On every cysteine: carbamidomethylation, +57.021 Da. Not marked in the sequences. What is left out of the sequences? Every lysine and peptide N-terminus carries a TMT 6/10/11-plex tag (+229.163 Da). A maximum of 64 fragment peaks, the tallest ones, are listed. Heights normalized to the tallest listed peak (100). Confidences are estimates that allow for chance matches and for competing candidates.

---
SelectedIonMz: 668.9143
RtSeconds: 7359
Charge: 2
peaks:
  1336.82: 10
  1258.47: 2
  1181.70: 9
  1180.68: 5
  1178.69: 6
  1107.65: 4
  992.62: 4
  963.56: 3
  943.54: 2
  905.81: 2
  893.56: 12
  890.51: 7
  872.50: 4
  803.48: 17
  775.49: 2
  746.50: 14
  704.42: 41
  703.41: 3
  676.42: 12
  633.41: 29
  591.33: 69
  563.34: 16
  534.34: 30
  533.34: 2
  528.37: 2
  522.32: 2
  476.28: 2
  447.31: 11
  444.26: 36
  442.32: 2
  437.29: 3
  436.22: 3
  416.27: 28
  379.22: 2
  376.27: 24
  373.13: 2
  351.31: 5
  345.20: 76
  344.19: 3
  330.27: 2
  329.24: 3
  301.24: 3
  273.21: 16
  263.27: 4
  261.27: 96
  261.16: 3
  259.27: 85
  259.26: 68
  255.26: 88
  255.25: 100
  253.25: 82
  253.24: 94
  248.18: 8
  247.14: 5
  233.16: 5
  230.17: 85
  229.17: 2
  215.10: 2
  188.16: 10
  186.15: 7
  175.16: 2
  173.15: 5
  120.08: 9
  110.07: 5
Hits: {"DVFIVSAK": 0.99}
Modified residues: only the fixed ones | Calculated mass: 1335.8168 Da | Mass error: -2.0 ppm | Intensity explained: 41% | Bonds covered: 7 of 7 | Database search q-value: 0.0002 | Measured neutral mass: 1335.814 Da | Order taken from the database: none
Ion assignments: 230.17 is cleaved tag; 345.20 is b1; 591.33 is b3; 704.42 is b4; 444.26 is b2; 534.34 is y3; 633.41 is y4; 416.27 is a2; 376.27 is y1; 803.48 is b5; 563.34 is a3; 746.50 is y5; 893.56 is y6; 676.42 is a4; 447.31 is y2; 1336.82 is precursor; 120.08 is imm(F); 890.51 is b6; 872.50 is b6-H2O; 775.49 is a5; 943.54 is b7-H2O

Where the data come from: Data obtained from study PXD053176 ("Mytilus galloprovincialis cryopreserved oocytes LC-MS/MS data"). The sample was taken from Mytilus galloprovincialis. The sample: material: oocytes; multiplexed conditions: seawater control, DMSO 1.5 M, ethylene glycol 1.5 M, each cryoprotectant with flash freezing or monitored slow freezing; fraction: 5. Protease for the digest: trypsin. The instrument was LTQ Orbitrap Elite.